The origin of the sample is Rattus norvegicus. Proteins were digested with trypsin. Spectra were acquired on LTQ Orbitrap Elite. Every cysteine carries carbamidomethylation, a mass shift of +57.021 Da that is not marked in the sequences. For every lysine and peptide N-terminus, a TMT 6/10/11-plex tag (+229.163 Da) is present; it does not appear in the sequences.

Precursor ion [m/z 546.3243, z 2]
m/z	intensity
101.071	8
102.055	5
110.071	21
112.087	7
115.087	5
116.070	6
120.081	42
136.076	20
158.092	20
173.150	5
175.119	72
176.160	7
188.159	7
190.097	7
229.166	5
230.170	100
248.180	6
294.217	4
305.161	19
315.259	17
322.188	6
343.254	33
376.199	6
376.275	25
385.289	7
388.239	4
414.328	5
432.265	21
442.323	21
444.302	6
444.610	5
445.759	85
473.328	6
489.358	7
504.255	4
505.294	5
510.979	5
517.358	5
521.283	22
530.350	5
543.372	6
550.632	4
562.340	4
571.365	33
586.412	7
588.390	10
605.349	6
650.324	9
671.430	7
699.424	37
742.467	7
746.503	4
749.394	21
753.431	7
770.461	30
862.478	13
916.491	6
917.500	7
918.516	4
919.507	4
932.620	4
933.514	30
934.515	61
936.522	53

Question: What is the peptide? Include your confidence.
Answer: LVEQAFR (confidence 0.99)

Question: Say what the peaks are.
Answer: 175.119 y1 +R | 322.188 y2 +F | 521.283 y4 +QA | 650.324 y5 +E | 749.394 y6 +V | 343.254 b1 +L | 442.323 b2 +V | 571.365 b3 +E | 699.424 b4 +Q | 770.461 b5 +A | 158.092 y1-NH3 | 305.161 y2-NH3 | 376.199 y3-NH3 | 504.255 y4-NH3 | 753.431 b5-NH3 | 315.259 a1 | 414.328 a2 | 543.372 a3 | 671.430 a4 | 742.467 a5 | 101.071 immonium Q | 102.055 immonium E | 112.087 immonium R-NH3 | 120.081 immonium F | 230.170 intact tag

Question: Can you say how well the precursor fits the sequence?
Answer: The theoretical m/z is 546.3242, which gives an error of +0.2 ppm.